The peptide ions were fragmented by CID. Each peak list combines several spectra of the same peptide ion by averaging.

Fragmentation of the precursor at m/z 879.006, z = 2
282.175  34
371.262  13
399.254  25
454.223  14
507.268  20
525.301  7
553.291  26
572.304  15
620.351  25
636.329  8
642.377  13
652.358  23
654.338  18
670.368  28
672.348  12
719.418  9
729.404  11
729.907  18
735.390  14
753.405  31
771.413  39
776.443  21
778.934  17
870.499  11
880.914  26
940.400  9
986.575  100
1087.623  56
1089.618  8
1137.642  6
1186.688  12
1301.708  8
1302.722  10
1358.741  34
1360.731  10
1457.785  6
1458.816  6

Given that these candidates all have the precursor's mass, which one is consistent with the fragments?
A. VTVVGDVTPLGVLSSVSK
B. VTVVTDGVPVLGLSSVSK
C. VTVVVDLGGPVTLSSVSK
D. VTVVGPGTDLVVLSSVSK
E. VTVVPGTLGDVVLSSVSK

A: VTVVGDVTPLGVLSSVSK. Totals of matched b and y ions: 16 for A, 11 for B, 8 for C, 10 for D and 9 for E.

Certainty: very strong
Marked peaks: 282.175 = b3-H2O; 371.262 = a4; 399.254 = b4; 507.268 = y5; 553.291 = b6-H2O; 620.351 = y6; 642.377 = a7; 652.358 = b7-H2O; 670.368 = b7; 719.418 = y7; 729.404 = y15++; 729.907 = y15++ iso1; 753.405 = b8-H2O; 771.413 = b8; 776.443 = y8; 778.934 = y16++; 986.575 = y10; 1087.623 = y11; 1137.642 = b12; 1186.688 = y12; 1301.708 = y13; 1302.722 = y13 iso1; 1358.741 = y14; 1457.785 = y15